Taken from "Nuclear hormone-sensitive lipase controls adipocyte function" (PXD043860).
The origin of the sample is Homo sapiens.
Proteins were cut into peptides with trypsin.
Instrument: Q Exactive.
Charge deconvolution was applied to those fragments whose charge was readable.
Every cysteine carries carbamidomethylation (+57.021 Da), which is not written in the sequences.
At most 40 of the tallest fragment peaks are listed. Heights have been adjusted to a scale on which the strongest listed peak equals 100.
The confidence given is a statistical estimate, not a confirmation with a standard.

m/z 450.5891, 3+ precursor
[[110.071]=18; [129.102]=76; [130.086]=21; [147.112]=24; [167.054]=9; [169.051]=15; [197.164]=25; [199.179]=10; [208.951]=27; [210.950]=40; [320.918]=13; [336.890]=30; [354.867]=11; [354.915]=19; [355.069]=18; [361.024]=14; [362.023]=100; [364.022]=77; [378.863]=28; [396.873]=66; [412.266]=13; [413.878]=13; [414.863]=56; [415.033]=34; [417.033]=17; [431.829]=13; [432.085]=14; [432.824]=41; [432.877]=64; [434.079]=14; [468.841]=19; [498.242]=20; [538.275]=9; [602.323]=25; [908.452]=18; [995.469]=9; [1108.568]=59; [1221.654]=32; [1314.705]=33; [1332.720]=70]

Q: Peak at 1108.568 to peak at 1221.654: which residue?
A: The interval measures 113.086 and matches leucine or isoleucine (L/I), residue mass 113.084.

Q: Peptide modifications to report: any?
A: No, there is none to report.

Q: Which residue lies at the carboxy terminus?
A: Lysine (K)

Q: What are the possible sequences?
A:
- KILSHTEEHKK (0.99)

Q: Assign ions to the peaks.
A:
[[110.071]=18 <imm. H>; [129.102]=76 <y1-18>; [130.086]=21 <y1-17>; [147.112]=24 <y1>; [167.054]=9 <unknown>; [169.051]=15 <unknown>; [197.164]=25 <unknown>; [199.179]=10 <unknown>; [208.951]=27 <unknown>; [210.950]=40 <unknown>; [320.918]=13 <unknown>; [336.890]=30 <unknown>; [354.867]=11 <unknown>; [354.915]=19 <unknown>; [355.069]=18 <unknown>; [361.024]=14 <unknown>; [362.023]=100 <unknown>; [364.022]=77 <unknown>; [378.863]=28 <unknown>; [396.873]=66 <unknown>; [412.266]=13 <y3>; [413.878]=13 <unknown>; [414.863]=56 <unknown>; [415.033]=34 <unknown>; [417.033]=17 <unknown>; [431.829]=13 <unknown>; [432.085]=14 <unknown>; [432.824]=41 <unknown>; [432.877]=64 <unknown>; [434.079]=14 <unknown>; [468.841]=19 <unknown>; [498.242]=20 <y8^2+>; [538.275]=9 <b9^2+>; [602.323]=25 <b10^2+>; [908.452]=18 <y7>; [995.469]=9 <unknown>; [1108.568]=59 <y9>; [1221.654]=32 <y10>; [1314.705]=33 <unknown>; [1332.720]=70 <unknown>]

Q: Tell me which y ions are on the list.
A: y1, y3, y7, y8, y9 and y10.

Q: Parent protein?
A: Very-long-chain (3R)-3-hydroxyacyl-CoA dehydratase 2 (HACD2, Q6Y1H2), residues 242 to 252.

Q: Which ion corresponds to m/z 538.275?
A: m/z 538.275 is labelled b9^2+, which refers to the first 9 residues (KILSHTEEH), charge 2+.

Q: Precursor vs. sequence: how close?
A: Computed m/z 450.5894, giving -0.6 ppm error.